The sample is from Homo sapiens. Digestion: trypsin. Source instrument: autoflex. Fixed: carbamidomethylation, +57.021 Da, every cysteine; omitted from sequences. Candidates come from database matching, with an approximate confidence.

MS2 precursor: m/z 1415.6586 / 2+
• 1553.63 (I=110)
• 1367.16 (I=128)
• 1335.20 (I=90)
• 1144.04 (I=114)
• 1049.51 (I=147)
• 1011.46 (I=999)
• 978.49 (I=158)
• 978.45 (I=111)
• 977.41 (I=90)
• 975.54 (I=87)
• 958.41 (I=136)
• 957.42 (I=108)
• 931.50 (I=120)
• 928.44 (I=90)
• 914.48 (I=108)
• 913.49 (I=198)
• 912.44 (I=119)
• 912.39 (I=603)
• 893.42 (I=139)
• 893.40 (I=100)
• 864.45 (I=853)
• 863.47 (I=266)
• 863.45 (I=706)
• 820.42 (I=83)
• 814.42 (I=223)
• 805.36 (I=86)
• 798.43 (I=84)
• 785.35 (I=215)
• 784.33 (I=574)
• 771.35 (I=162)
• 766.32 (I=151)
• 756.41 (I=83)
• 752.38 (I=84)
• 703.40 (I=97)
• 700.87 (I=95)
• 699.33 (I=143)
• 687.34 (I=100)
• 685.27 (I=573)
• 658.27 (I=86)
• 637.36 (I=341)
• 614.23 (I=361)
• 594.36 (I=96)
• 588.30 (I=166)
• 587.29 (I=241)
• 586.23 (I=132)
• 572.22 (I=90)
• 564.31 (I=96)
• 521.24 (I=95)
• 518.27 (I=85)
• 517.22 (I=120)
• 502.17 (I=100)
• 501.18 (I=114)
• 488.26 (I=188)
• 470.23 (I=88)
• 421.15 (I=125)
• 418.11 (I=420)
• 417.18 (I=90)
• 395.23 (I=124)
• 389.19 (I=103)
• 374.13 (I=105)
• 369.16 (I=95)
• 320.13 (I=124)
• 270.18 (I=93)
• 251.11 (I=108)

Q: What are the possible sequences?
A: (+42.01)-AHS(+79.97)PVAVQVPGM(+15.99)QNNIADPEELFTK - confident, 99%

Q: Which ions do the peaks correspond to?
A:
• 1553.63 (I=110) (unknown)
• 1367.16 (I=128) (unknown)
• 1335.20 (I=90) (unknown)
• 1144.04 (I=114) (unknown)
• 1049.51 (I=147) (y9)
• 1011.46 (I=999) (b9)
• 978.49 (I=158) (y8)
• 978.45 (I=111) (unknown)
• 977.41 (I=90) (unknown)
• 975.54 (I=87) (unknown)
• 958.41 (I=136) (unknown)
• 957.42 (I=108) (unknown)
• 931.50 (I=120) (unknown)
• 928.44 (I=90) (unknown)
• 914.48 (I=108) (unknown)
• 913.49 (I=198) (b9-H3PO4)
• 912.44 (I=119) (unknown)
• 912.39 (I=603) (b8)
• 893.42 (I=139) (unknown)
• 893.40 (I=100) (unknown)
• 864.45 (I=853) (unknown)
• 863.47 (I=266) (unknown)
• 863.45 (I=706) (y7)
• 820.42 (I=83) (unknown)
• 814.42 (I=223) (b8-H3PO4)
• 805.36 (I=86) (unknown)
• 798.43 (I=84) (unknown)
• 785.35 (I=215) (unknown)
• 784.33 (I=574) (b7)
• 771.35 (I=162) (unknown)
• 766.32 (I=151) (b7-H2O)
• 756.41 (I=83) (unknown)
• 752.38 (I=84) (unknown)
• 703.40 (I=97) (unknown)
• 700.87 (I=95) (unknown)
• 699.33 (I=143) (unknown)
• 687.34 (I=100) (unknown)
• 685.27 (I=573) (b6)
• 658.27 (I=86) (unknown)
• 637.36 (I=341) (y5)
• 614.23 (I=361) (b5)
• 594.36 (I=96) (internal-PVAVQV)
• 588.30 (I=166) (unknown)
• 587.29 (I=241) (b6-H3PO4)
• 586.23 (I=132) (a5)
• 572.22 (I=90) (unknown)
• 564.31 (I=96) (unknown)
• 521.24 (I=95) (unknown)
• 518.27 (I=85) (unknown)
• 517.22 (I=120) (unknown)
• 502.17 (I=100) (unknown)
• 501.18 (I=114) (internal-HS(+79.97)PV)
• 488.26 (I=188) (unknown)
• 470.23 (I=88) (unknown)
• 421.15 (I=125) (unknown)
• 418.11 (I=420) (b3)
• 417.18 (I=90) (b4-H3PO4)
• 395.23 (I=124) (y3)
• 389.19 (I=103) (unknown)
• 374.13 (I=105) (unknown)
• 369.16 (I=95) (unknown)
• 320.13 (I=124) (b3-H3PO4)
• 270.18 (I=93) (internal-VAV)
• 251.11 (I=108) (b2)

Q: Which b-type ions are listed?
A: b2, b3, b5, b6, b7, b8 and b9.